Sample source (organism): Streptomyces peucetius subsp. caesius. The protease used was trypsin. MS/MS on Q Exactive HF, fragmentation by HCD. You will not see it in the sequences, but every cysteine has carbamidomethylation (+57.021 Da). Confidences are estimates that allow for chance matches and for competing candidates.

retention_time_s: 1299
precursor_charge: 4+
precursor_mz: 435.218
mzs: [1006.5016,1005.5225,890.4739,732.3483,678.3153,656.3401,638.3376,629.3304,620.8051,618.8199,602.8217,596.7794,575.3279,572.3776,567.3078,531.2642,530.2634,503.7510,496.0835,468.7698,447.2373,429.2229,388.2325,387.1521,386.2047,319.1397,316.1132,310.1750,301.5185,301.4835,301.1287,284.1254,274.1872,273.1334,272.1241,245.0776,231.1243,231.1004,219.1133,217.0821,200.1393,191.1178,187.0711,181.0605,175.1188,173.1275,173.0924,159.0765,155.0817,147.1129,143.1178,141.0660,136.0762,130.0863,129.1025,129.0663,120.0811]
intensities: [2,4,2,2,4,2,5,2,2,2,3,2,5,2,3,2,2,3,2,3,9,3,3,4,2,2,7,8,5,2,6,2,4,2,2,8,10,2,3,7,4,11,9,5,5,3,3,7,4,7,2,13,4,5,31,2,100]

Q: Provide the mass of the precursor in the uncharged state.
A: Subtract 1.00728 from the m/z and multiply the result by 4: 1736.843 Da.

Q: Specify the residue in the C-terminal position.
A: Lysine (K).

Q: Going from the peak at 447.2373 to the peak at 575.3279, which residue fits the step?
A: It works out to 128.0906, which fits lysine (K) (residue mass 128.0950).

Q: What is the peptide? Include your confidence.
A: FADEAAKDDSIKHYK (firm)

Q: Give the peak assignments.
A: 120.0811 -> imm F, 129.1025 -> y1-18, 130.0863 -> y1-17, 136.0762 -> imm Y, 147.1129 -> y1, 159.0765 -> internal AD-28, 187.0711 -> internal AD, 191.1178 -> a2, 200.1393 -> internal AK, 217.0821 -> internal DE-28, 219.1133 -> b2, 245.0776 -> internal DE, 272.1241 -> internal EAA, 273.1334 -> internal HY-28, 301.1287 -> internal HY, 310.1750 -> y2, 316.1132 -> internal ADE, 386.2047 -> internal AAKD, 387.1521 -> internal ADEA, 388.2325 -> y6^2, 429.2229 -> y3-18, 447.2373 -> y3, 567.3078 -> y9^2, 575.3279 -> y4, 602.8217 -> y10^2, 629.3304 -> y11-18^2, 638.3376 -> y11^2, 890.4739 -> y7